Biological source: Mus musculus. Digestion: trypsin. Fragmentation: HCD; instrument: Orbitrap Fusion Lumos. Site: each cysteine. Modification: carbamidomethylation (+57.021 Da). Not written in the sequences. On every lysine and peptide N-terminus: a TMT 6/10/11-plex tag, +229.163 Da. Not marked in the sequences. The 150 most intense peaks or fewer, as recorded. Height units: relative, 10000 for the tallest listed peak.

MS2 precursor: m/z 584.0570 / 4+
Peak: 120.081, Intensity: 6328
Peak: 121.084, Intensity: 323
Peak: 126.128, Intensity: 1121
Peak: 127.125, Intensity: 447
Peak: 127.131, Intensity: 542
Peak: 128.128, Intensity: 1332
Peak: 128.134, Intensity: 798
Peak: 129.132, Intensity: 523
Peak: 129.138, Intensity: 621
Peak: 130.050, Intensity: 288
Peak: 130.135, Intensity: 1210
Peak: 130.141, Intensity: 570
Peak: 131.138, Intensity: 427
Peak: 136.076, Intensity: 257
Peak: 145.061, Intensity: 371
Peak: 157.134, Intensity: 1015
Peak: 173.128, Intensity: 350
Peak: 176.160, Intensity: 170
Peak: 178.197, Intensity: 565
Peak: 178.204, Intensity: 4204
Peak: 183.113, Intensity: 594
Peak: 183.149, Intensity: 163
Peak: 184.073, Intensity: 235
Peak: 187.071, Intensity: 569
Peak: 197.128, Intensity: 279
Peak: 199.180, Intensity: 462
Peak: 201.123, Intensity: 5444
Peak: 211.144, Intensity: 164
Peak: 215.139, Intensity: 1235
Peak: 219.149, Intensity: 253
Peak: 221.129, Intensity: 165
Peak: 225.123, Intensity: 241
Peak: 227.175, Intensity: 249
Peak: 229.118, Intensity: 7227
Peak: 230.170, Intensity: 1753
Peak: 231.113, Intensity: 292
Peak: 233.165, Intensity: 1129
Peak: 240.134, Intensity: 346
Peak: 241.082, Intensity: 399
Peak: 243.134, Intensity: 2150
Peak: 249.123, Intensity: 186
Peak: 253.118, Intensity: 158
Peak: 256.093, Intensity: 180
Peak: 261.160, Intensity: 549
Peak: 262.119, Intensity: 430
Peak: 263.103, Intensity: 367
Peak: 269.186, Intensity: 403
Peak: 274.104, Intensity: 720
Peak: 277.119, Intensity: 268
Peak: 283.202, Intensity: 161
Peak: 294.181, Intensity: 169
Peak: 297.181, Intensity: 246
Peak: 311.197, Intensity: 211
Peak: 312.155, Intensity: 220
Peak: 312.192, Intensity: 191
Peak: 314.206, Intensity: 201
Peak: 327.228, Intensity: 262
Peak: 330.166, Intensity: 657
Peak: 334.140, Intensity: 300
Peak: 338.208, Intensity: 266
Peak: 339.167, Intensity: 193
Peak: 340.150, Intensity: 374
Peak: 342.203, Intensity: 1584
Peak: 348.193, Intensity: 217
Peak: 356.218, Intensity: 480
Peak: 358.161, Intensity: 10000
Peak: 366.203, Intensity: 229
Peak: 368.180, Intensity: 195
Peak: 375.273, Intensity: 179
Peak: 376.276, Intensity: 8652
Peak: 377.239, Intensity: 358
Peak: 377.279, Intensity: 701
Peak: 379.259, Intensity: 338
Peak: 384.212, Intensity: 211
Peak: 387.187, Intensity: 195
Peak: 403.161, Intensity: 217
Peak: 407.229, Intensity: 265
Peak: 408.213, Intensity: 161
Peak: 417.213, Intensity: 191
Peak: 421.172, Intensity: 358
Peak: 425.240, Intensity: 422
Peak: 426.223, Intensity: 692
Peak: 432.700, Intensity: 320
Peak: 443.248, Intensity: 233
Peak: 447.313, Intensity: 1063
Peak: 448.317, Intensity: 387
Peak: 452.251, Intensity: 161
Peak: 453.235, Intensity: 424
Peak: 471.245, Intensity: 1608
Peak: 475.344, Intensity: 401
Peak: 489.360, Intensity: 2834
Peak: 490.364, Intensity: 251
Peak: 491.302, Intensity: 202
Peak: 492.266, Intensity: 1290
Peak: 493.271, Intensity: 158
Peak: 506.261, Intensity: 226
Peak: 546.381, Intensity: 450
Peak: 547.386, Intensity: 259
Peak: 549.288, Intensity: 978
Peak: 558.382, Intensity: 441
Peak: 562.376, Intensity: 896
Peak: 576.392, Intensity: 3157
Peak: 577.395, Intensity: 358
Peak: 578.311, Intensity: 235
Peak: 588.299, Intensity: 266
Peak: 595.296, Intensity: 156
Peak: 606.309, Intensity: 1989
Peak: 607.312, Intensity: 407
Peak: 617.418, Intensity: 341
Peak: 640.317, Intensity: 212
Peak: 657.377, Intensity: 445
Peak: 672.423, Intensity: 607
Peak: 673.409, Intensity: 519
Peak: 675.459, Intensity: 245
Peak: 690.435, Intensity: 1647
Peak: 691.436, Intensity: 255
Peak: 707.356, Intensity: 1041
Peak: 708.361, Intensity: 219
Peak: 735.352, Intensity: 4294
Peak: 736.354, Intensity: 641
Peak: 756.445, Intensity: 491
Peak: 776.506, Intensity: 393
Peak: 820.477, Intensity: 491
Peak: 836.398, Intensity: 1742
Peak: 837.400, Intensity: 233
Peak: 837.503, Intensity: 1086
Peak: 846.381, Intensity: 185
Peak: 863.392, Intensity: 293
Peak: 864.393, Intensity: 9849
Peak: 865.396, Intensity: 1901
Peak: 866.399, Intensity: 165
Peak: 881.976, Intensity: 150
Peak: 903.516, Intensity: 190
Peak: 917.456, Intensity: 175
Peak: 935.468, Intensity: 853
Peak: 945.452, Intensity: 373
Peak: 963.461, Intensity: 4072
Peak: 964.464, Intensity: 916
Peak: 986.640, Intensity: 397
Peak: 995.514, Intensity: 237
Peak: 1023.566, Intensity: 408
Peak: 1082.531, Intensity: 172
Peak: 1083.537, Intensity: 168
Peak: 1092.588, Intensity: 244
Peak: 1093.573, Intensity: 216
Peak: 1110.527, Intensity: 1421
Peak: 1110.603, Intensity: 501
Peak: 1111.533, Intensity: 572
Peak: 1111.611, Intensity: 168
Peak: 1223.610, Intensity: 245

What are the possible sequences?
FDGGEEVFLSGEFNSLK, probability 99%

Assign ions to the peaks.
{"120.081": "imm F", "121.084": "imm F M+1", "126.128": "tag reporter", "127.125": "tag reporter", "127.131": "tag reporter", "128.128": "tag reporter", "128.134": "tag reporter", "129.132": "tag reporter", "129.138": "tag reporter", "130.135": "tag reporter", "130.141": "tag reporter", "131.138": "tag reporter", "145.061": "int(SG)", "173.128": "int(LS-28)", "183.113": "int(LS-18)", "187.071": "int(GE)", "201.123": "int(LS)", "229.118": "int(EV)", "230.170": "tag ion", "233.165": "int(FL-28)", "249.123": "int(EF-28)", "256.093": "int(SGE-18)", "261.160": "int(FL)", "262.119": "int(FN)", "274.104": "int(SGE)", "277.119": "int(EF)", "334.140": "int(GEF)", "340.150": "int(EEV-18)", "348.193": "int(FLS)", "358.161": "int(EEV)", "376.276": "y1", "377.239": "b1", "377.279": "y1 M+1", "387.187": "int(LSGE)", "421.172": "int(SGEF)", "489.360": "y2", "490.364": "y2 M+1", "492.266": "b2", "493.271": "b2 M+1", "549.288": "b3", "558.382": "y3-18", "576.392": "y3", "577.395": "y3 M+1", "578.311": "a4", "588.299": "b4-18", "606.309": "b4", "607.312": "b4 M+1", "672.423": "y4-18", "673.409": "y4-17", "690.435": "y4", "691.436": "y4 M+1", "707.356": "a5", "708.361": "a5 M+1", "735.352": "b5", "736.354": "b5 M+1", "820.477": "y5-17", "836.398": "a6", "837.400": "a6 M+1", "837.503": "y5", "846.381": "b6-18", "864.393": "b6", "865.396": "b6 M+1", "866.399": "b6 M+2", "935.468": "a7", "945.452": "b7-18", "963.461": "b7", "964.464": "b7 M+1", "1023.566": "y7", "1082.531": "a8", "1083.537": "a8 M+1", "1092.588": "y8-18", "1093.573": "y8-17", "1110.527": "b8", "1110.603": "y8", "1111.533": "b8 M+1", "1111.611": "y8 M+1", "1223.610": "b9"}

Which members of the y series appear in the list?
y1, y2, y3, y4, y5, y7 and y8.

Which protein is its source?
2,4-dienoyl-CoA reductase [(3E)-enoyl-CoA-producing], mitochondrial (Decr1, Q9CQ62), residues 299 to 315.

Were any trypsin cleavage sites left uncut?
The peptide contains none.

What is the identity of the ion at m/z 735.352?
The ion b5 gives the peak at m/z 735.352; it corresponds to the first 5 residues (FDGGE), charge 1+.